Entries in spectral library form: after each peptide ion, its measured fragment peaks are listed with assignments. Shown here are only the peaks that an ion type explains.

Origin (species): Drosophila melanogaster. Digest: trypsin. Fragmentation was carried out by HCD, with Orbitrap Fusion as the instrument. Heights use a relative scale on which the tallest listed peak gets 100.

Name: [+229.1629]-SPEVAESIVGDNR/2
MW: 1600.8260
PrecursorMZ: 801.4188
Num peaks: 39
158.0923 6 y1-NH3+
175.1188 21 y1+
199.1076 4 internal-PE-CO
227.1024 11 internal-PE
230.1699 69 whole tag
272.1349 21 y2-NH3+
289.1614 100 y2+
289.2066 30 a1+
317.2016 50 b1+
326.1705 7 internal-PEV
397.2073 4 internal-PEVA
444.1830 5 y4-NH3+
461.2095 7 y4+
515.3019 7 a3+
526.2502 5 internal-PEVAE
543.2968 23 b3+
560.2781 6 y5+
613.2822 4 internal-PEVAES
614.3703 5 a4+
642.3652 19 b4+
713.4022 13 b5+
760.3940 17 y7+
842.4443 14 b6+
889.4372 5 y8+
911.4663 9 b7-H2O+
929.4769 19 b7+
960.4734 11 y9+
1024.5500 4 b8-H2O+
1025.5524 4 b8-H2O+ M+1
1042.5626 7 b8+
1059.5416 10 y10+
1060.5444 10 y10+ M+1
1141.6279 4 b9+
1142.6318 4 b9+ M+1
1188.5836 7 y11+
1285.6373 25 y12+
1286.6398 34 y12+ M+1
1313.6781 7 b11+
1314.6799 10 b11+ M+1
Certainty: 99%

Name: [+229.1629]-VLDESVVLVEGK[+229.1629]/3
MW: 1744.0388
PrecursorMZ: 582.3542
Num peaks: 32
185.1651 15 internal-VL-CO
201.1236 5 internal-LD-CO
213.1600 9 internal-VL
217.1524 1 y2++
229.1185 5 internal-LD
230.1704 21 whole tag
272.6684 2 y3-H2O++
301.2438 4 a1+
329.2387 10 b1+
376.2759 18 y1+
433.2973 99 y2+
442.3228 8 b2+
544.3298 11 y3-H2O+
557.3503 23 b3+
562.3402 100 y3+
643.3983 1 y4-H2O+
658.3984 3 a4+
661.4091 52 y4+
686.3930 22 b4+
745.4305 6 a5+
755.4147 48 b5-H2O+
773.4253 75 b5+
774.4908 21 y5+
844.4991 15 a6+
854.4834 18 b6-H2O+
872.4941 81 b6+
873.5586 3 y6+
943.5675 3 a7+
971.5624 44 b7+
972.5652 45 b7+ M+1
1084.6462 7 b8+
1085.6493 8 b8+ M+1
Certainty: 99%

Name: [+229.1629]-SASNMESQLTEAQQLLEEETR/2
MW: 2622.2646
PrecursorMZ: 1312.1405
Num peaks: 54
158.0920 14 y1-NH3+
175.1186 42 y1+
230.1696 100 whole tag
231.0969 8 internal-TE
259.0916 8 internal-EE
259.1393 15 y2-NH3+
276.1658 80 y2+
289.2065 26 a1+
317.2012 61 b1+
328.1606 10 internal-AQQ
360.2433 29 a2+
388.2382 55 b2+
405.2079 29 y3+
441.2446 7 internal-AQQL
447.2746 20 a3+
475.2700 44 b3+
516.2405 7 y4-H2O+
534.2501 49 y4+
561.3181 26 a4+
571.3022 7 b4-H2O+
589.3126 98 b4+
663.2933 25 y5+
692.3582 37 a5+
720.3531 51 b5+
776.3768 28 y6+
821.4011 32 a6+
849.3956 83 b6+
889.4606 28 y7+
908.4352 9 a7+
918.4150 7 b7-H2O+
936.4277 39 b7+
1017.5177 15 y8+
1036.4905 15 a8+
1046.4749 16 b8-H2O+
1064.4849 64 b8+
1128.5499 8 y9-NH3+
1145.5765 16 y9+
1149.5726 8 a9+
1177.5682 31 b9+
1216.6135 49 y10+
1278.6160 18 b10+
1303.6290 22 precursor-NH3++
1304.1270 44 precursor-NH3++ M+1
1345.6533 19 y11+
1346.6588 24 y11+ M+1
1389.6487 7 b11-H2O+
1390.6458 8 b11-H2O+ M+1
1407.6576 15 b11+
1446.7030 32 y12+
1447.7059 32 y12+ M+1
1478.6969 14 b12+
1559.7906 18 y13+
1560.7874 22 y13+ M+1
1774.8743 25 y15+
Certainty: 99%